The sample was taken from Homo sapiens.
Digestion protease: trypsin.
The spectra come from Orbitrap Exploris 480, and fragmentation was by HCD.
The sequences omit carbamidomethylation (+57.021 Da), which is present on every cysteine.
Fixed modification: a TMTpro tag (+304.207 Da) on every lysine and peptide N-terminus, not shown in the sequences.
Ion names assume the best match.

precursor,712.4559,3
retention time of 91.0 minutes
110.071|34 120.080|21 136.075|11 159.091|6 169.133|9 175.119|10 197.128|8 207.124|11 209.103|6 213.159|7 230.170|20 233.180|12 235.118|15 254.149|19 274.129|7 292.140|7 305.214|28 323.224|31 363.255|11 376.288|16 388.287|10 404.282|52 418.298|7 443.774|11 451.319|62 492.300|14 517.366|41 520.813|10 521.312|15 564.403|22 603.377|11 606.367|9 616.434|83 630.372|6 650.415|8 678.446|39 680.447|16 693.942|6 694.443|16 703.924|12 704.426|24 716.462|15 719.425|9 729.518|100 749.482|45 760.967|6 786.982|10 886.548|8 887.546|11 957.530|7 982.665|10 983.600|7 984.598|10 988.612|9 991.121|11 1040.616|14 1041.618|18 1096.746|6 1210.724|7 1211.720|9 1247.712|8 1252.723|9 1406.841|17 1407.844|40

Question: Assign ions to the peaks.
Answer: y1 (451.32); y2 (564.40); y3 (678.45); y4 (749.48); y5 (886.55); y5++ (443.77); y6 (983.60); y6++ (492.30); y7 (1040.62); y7++ (520.81); y9 (1210.72); y11 (1406.84); y11++ (703.92); b1 (404.28); b2 (517.37); b3 (616.43); b4 (729.52); b7 (982.67); b11++ (693.94); a1 (376.29); internal PV-CO (169.13); internal PV (197.13); internal PH-CO (207.12); internal HA (209.10); internal IV (213.16); internal PH (235.12); internal PVG (254.15); internal GPH (292.14); H immonium (110.07); tag ion (305.21); y7 isotope (1041.62); y9 isotope (1211.72)

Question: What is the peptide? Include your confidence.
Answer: VIVIPVGIGPHANLK
How sure: secure